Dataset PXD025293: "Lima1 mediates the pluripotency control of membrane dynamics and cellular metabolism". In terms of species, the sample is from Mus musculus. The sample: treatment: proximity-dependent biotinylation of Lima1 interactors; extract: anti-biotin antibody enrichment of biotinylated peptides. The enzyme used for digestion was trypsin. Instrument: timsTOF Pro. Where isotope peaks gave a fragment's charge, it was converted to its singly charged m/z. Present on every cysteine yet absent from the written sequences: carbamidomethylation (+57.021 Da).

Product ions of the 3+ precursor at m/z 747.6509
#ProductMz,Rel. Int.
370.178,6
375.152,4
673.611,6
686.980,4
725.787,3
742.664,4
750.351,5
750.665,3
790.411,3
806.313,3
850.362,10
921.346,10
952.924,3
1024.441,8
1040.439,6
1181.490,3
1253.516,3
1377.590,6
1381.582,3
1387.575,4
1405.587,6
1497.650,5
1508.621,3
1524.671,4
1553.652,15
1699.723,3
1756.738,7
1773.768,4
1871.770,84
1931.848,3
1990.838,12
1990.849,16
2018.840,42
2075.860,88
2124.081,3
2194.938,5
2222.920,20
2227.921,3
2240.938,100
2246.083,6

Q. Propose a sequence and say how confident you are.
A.
* DGHQSSHGDIFSHFFGDFGF: 99%

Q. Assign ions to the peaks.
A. 370.178 (y3); 375.152 (b7++); 806.313 (b8); 850.362 (b15++); 921.346 (b9); 1181.490 (b11); 1377.590 (a13); 1387.575 (b13-H2O); 1405.587 (b13); 1699.723 (b15); 1756.738 (b16); 1871.770 (b17); 1931.848 (y17); 1990.849 (a18); 2018.840 (b18); 2075.860 (b19); 2240.938 (p)